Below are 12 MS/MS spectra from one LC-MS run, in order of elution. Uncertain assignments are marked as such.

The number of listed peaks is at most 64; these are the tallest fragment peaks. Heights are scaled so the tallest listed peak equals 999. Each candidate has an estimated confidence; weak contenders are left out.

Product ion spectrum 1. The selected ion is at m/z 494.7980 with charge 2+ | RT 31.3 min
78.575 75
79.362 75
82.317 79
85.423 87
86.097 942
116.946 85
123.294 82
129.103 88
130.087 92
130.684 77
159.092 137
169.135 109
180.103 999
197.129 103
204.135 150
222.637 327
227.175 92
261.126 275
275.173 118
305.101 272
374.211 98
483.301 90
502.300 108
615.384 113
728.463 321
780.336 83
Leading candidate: IM(ox)LLVQAGK - firm, 99%
Intensity explained: 49%
Peak identities:
* 86.097 = immonium L/I
* 728.463 = y7
* 261.126 = b2
* 204.135 = y2
* 275.173 = y3
* 615.384 = y6
* 502.300 = y5
* 197.129 = b2-CH4SO
* 374.211 = b3
* 130.087 = y1-NH3
* 227.175 = int LL
* 129.103 = y1-H2O

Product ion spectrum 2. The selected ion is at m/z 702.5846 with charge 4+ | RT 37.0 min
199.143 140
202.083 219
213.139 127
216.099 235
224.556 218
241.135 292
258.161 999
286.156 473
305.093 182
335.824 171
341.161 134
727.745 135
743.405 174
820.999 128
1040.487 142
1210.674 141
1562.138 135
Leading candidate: unknown

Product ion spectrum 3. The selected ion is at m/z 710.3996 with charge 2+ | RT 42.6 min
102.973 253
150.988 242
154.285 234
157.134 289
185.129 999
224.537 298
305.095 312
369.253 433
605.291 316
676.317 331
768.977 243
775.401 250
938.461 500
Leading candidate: IAIAIYVASQNEK - firm, 99%
Intensity explained: 59% | Specificity: one end was not made by the enzyme
Peak identities:
* 185.129 = b2
* 938.461 = y8
* 369.253 = b4
* 605.291 = y5
* 157.134 = a2
* 775.401 = y7

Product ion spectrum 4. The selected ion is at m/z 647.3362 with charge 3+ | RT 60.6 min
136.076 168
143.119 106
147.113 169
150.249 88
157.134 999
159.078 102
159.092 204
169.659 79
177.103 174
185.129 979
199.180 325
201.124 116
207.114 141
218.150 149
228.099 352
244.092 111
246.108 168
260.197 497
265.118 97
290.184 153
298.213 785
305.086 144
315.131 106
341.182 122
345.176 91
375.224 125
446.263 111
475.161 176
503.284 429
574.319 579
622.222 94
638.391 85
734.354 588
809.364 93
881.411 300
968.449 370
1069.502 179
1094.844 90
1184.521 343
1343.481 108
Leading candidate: ALIISSAVDTSFC(cam)AGADLK selected as M+1 - firm, 99%
Intensity explained: 75%
Peak identities:
* 157.134 = a2
* 185.129 = b2
* 298.213 = b3
* 734.354 = y7
* 574.319 = y6
* 260.197 = y2
* 503.284 = y5
* 968.449 = y9
* 228.099 = int SSA-H2O
* 1184.521 = y11
* 881.411 = y8
* 1069.502 = y10
* 147.113 = y1
* 246.108 = int SSA
* 375.224 = y3
* 201.124 = int IS
* 244.092 = int GAD
* 446.263 = y4
* 315.131 = int AGAD
* 159.078 = int SA
* 345.176 = int SSAV
* 638.391 = b7-H2O

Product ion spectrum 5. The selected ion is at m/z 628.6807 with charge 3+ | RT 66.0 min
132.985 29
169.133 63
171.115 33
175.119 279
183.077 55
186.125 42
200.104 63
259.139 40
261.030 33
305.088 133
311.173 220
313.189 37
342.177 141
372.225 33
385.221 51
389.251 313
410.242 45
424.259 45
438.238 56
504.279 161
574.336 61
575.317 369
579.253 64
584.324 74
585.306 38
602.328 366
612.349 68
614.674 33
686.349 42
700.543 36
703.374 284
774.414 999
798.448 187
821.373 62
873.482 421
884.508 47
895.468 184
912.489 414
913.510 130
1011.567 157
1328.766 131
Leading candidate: (fo)-KGFQLPVNVVAQADLTR - tentative, 60%
Peak identities:
* 774.414 = y7
* 873.482 = y8
* 912.489 = b8
* 575.317 = y5
* 602.328 = b5
* 389.251 = y3
* 703.374 = y6
* 175.119 = y1
* 311.173 = int PVN
* 798.448 = b7
* 895.468 = b8-NH3
* 504.279 = y4
* 1011.567 = b9
* 584.324 = b5-H2O
* 200.104 = int AQ
* 574.336 = a5
* 424.259 = int LPVN
* 410.242 = int PVNV
* 686.349 = y6-NH3
* 186.125 = a2
* 259.139 = y2-NH3
* 585.306 = b5-NH3
* 313.189 = int VNV
* 372.225 = y3-NH3
* 171.115 = int VA

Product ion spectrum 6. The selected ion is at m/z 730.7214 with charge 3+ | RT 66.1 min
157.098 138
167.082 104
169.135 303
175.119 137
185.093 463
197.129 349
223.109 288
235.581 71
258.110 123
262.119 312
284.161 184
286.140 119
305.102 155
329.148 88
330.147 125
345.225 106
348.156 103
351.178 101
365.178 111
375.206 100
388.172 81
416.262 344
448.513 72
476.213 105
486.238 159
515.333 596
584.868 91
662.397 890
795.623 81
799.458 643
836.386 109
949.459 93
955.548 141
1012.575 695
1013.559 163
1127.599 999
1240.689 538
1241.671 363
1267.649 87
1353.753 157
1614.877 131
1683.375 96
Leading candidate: VPSYQGGFLLDGGVHFVAGLR selected as M+1 - firm, 98%
Intensity explained: 80%
Peak identities:
* 1127.599 = y11
* 662.397 = y6
* 1012.575 = y10
* 799.458 = y7
* 515.333 = y5
* 1240.689 = y12
* 185.093 = int PS
* 197.129 = b2
* 416.262 = y4
* 262.119 = int GGF
* 169.135 = a2
* 284.161 = b3
* 1353.753 = y13
* 955.548 = y9
* 157.098 = int GV
* 175.119 = y1
* 1614.877 = y16
* 330.147 = int PSY-H2O
* 286.140 = int LDG
* 836.386 = b8
* 345.225 = y3
* 476.213 = int PSYQ
* 167.082 = int PS-H2O
* 348.156 = int PSY
* 351.178 = int GGVH
* 375.206 = int GGFL
* 329.148 = int DGGV

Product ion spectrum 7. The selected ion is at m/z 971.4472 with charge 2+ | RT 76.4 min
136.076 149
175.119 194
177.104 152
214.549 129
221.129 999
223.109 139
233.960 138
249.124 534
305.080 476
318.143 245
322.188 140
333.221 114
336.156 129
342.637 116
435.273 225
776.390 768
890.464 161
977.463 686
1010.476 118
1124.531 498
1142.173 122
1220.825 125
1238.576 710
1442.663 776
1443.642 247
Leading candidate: TFSYGFNFSNPEDLFR selected as M+1 - firm, 99%
Intensity explained: 75%
Peak identities:
* 221.129 = a2
* 1442.663 = y12
* 776.390 = y6
* 1238.576 = y10
* 977.463 = y8
* 249.124 = b2
* 1124.531 = y9
* 318.143 = b3-H2O
* 435.273 = y3
* 175.119 = y1
* 136.076 = immonium Y
* 322.188 = y2
* 336.156 = b3

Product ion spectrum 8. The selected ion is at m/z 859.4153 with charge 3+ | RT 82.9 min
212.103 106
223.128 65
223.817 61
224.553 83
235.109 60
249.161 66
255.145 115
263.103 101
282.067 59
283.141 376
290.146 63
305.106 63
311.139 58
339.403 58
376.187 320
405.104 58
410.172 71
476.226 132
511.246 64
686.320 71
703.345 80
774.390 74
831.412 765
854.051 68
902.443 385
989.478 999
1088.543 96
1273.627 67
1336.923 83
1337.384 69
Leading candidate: FDLYFLGYDAPGGAVSAGANLWDR selected as M+1 - firm, 99%
Intensity explained: 78%
Peak identities:
* 989.478 = y9
* 831.412 = y7
* 902.443 = y8
* 283.141 = int APGG
* 376.187 = b3
* 476.226 = y3
* 212.103 = int PGG
* 263.103 = b2
* 1088.543 = y10
* 774.390 = y6
* 686.320 = b5
* 1273.627 = y13
* 290.146 = y2
* 235.109 = a2
* 311.139 = int YF

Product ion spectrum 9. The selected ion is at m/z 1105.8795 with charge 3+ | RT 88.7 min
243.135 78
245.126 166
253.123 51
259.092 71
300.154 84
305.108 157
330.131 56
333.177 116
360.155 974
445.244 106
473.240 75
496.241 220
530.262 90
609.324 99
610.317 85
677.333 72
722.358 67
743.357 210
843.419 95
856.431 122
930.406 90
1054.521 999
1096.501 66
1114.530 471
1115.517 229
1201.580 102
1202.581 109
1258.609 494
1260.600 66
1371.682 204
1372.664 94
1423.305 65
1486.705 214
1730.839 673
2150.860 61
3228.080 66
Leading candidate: LALSDQDIEEIEGAVPFDIGFPNSFLYGEK selected as M+2 - good, 90%
Intensity explained: 84%
Peak identities:
* 1054.521 = y9
* 360.155 = int PFD
* 1730.839 = y15
* 1258.609 = y11
* 1114.530 = b10
* 496.241 = y4
* 1486.705 = y13
* 743.357 = b7
* 1371.682 = y12
* 245.126 = int PF
* 856.431 = b8
* 333.177 = y3
* 1202.581 = y10 iso1
* 1201.580 = y10
* 609.324 = y5
* 843.419 = y7
* 530.262 = int PFDIG
* 610.317 = b6-H2O
* 300.154 = int IEG
* 243.135 = int IE
* 473.240 = int PFDI
* 677.333 = int PFDIGF
* 259.092 = int EE
* 1096.501 = b10-H2O

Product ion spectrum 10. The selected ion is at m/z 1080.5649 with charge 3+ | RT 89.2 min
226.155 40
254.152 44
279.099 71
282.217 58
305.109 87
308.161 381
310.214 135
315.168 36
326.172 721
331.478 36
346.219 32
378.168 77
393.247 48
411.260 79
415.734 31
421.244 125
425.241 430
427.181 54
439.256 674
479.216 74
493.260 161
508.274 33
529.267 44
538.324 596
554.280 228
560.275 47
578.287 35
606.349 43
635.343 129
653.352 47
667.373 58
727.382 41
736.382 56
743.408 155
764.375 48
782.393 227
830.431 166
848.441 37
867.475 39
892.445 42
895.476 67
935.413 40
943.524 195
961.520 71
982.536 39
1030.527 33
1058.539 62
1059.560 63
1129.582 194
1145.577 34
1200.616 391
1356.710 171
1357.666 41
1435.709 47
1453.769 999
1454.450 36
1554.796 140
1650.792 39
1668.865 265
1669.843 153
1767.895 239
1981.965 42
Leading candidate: (fo)-LSPLVDELSLYDVVNTPGVAADLSHISSTAK - good, 90%
Intensity explained: 84%
Peak identities:
* 1453.769 = y15
* 326.172 = b3
* 439.256 = b4
* 538.324 = b5
* 425.241 = int PLVD
* 1200.616 = y12
* 308.161 = b3-H2O
* 1668.865 = y17
* 1767.895 = y18
* 554.280 = int PLVDE
* 782.393 = b7
* 943.524 = y9
* 1129.582 = y11
* 1356.710 = y14
* 830.431 = y8
* 493.260 = y5
* 743.408 = y7
* 1554.796 = y16
* 310.214 = int PLV
* 635.343 = b6-H2O
* 421.244 = b4-H2O
* 411.260 = a4
* 378.168 = int YDV
* 479.216 = int SLYD
* 279.099 = int YD
* 895.476 = b8
* 1058.539 = y10
* 764.375 = b7-H2O
* 653.352 = b6
* 254.152 = int PGV
* 606.349 = y6
* 727.382 = y15++
* 315.168 = int VNT

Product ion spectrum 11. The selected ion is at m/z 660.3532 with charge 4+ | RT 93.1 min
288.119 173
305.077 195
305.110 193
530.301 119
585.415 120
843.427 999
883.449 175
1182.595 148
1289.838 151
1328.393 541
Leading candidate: EPLPEGLFWLLLTGEVPSEQQVR selected as M+1 - tentative, 60%
Peak identities:
* 843.427 = y7
* 883.449 = b8
* 288.119 = int TGE
* 530.301 = y4

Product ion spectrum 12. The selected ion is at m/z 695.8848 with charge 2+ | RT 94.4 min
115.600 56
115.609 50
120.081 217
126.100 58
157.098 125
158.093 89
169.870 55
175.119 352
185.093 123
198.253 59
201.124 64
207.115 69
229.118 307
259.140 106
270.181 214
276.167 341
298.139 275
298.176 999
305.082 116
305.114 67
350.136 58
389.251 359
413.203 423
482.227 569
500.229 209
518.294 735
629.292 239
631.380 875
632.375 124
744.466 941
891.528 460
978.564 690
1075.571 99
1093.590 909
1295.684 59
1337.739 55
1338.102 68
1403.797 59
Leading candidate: (fo)-GVLDSFLIEITR - good, 90%
Intensity explained: 87%
Peak identities:
* 298.176 = b3
* 744.466 = y6
* 1093.590 = y9
* 631.380 = y5
* 518.294 = y4
* 978.564 = y8
* 482.227 = b5-H2O
* 891.528 = y7
* 413.203 = b4
* 389.251 = y3
* 175.119 = y1
* 276.167 = y2
* 229.118 = int LD
* 629.292 = b6-H2O
* 120.081 = immonium F
* 270.181 = a3
* 157.098 = a2
* 185.093 = b2
* 259.140 = y2-NH3
* 1075.571 = y9-H2O
* 158.093 = y1-NH3
* 201.124 = int LD-CO
* 350.136 = int DSF

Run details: Organism: Sordaria macrospora. Sample details: genotype: wild type; medium: SWG medium. The proteins underwent trypsin digestion. Fragment spectra were generated by HCD and measured on Q Exactive HF.